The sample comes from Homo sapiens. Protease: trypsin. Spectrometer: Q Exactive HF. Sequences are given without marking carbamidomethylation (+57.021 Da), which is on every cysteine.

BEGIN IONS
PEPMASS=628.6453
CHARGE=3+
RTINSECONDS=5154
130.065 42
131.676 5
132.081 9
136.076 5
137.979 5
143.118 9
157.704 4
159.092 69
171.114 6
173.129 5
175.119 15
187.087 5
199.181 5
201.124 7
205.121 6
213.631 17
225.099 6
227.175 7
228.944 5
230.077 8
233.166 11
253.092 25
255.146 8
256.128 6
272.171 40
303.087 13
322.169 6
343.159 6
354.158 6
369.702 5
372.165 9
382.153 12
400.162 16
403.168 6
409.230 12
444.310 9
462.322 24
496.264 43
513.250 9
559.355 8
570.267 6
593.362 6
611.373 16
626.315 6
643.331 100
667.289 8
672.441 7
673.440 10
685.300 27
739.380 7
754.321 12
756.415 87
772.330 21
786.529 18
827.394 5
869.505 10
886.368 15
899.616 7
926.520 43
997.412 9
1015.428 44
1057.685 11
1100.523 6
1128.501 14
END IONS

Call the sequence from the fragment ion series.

For precursor m/z 628.6453 and charge 3+: neutral mass 1882.914 Da.

y series read C-terminus first; origin at water plus a proton (19.018):
y1 175.119: +156.101 = R
y2 272.171: +97.052 = P
y3 409.230: +137.059 = H
y4 496.264: +87.034 = S
y5 643.331: +147.067 = F
y6 756.415: +113.084 = L/I
y7 869.505: +113.090 = L/I
y8 926.520: +57.015 = G
Step from the final y ion to the whole peptide (MH+): 957.40 = a gap, left open

From the N-terminus, the b series, with one proton (1.007) as its origin:
b2 253.092: +252.085 = a gap that could be D + H
b3 400.162: +147.070 = F
b4 513.250: +113.088 = L/I
b5 570.267: +57.017 = G
b6 685.300: +115.033 = D
b7 772.330: +87.030 = S
b9 1015.428: +243.098 = a gap that could be D + Q, or E + N, or G + W
b10 1128.501: +113.073 = L/I

Between the cleavages of b 772.330 and y 926.520, by the precursor mass: 186.08 = W

That gives (252.085 Da)FLGDSWGLLFSHPR; these steps do not settle the rest. Read L as L or I.

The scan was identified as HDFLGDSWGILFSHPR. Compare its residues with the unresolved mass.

252.085 = HD (calculated 252.086)
Its calculated mass is 1882.911 Da, and the precursor gives 1882.914.

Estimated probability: 99%
Peak annotations: 175.119 = y(1), 272.171 = y(2), 409.230 = y(3), 205.121 = y(3)²⁺, 496.264 = y(4), 643.331 = y(5), 322.169 = y(5)²⁺, 756.415 = y(6), 869.505 = y(7), 926.520 = y(8), 253.092 = b(2), 400.162 = b(3), 513.250 = b(4), 570.267 = b(5), 685.300 = b(6), 772.330 = b(7), 1015.428 = b(9), 1128.501 = b(10), 255.146 = y(2)-NH3, 739.380 = y(6)-NH3, 369.702 = y(6)-H2O²⁺, 382.153 = b(3)-H2O, 667.289 = b(6)-H2O, 754.321 = b(7)-H2O, 997.412 = b(9)-H2O, 225.099 = a(2), 372.165 = a(3), 1100.523 = a(10), 143.118 = int LG-CO, 171.114 = int LG, 199.181 = int IL-CO, 227.175 = int IL, 159.092 = imm. W